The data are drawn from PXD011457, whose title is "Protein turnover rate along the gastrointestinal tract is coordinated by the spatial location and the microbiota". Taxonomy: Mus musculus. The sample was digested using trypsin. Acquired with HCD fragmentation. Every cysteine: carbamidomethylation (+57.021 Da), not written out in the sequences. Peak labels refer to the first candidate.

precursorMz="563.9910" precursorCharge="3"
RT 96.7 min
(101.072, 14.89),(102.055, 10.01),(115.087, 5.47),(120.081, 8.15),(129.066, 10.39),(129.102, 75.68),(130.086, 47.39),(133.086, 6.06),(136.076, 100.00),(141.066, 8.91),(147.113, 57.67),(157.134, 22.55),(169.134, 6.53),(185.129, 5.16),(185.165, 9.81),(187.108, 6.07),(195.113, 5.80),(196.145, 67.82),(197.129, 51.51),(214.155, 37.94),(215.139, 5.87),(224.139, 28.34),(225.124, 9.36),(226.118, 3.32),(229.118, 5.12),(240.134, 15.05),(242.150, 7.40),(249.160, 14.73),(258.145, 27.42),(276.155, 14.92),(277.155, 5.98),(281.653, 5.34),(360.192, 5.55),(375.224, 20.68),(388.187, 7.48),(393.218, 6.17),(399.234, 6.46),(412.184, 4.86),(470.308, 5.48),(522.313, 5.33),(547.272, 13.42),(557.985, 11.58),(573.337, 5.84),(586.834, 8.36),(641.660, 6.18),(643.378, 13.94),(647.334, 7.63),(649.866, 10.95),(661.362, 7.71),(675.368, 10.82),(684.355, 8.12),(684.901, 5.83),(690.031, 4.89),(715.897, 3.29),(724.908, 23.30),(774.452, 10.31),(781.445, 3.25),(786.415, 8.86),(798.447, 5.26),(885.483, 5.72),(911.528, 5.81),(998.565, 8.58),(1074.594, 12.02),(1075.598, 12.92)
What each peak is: 101.072: a1, 102.055: E immonium, 129.102: y1-18, 130.086: y1-17, 136.076: Y immonium, 147.113: y1, 214.155: a2, 224.139: b2-18, 225.124: b2-17, 229.118: internal VE, 242.150: b2, 249.160: internal LY-28, 258.145: y2-18, 276.155: y2, 277.155: internal LY, 375.224: y3, 388.187: b3-17, 393.218: b6-18^2, 399.234: internal LER, 522.313: y9^2, 547.272: y5, 557.985: precursor-18^3, 586.834: y10^2, 643.378: y11^2, 647.334: b5, 675.368: y6, 715.897: y12-18^2, 724.908: y12^2, 781.445: y13^2, 786.415: b6-17, 885.483: b7-17, 998.565: b8-17
Peptide: QLYLERVLKGDVEK (firm, 99%)
PTMs: none
Elemental formula: C76H128N20O23
Calculated mass: 1688.9461 Da
Explained intensity: 64%
Bond coverage: 10 of 13
Protein: Actin-related protein 2 (Actr2, P61161)
Protein positions: 323-336
Organism: Mus musculus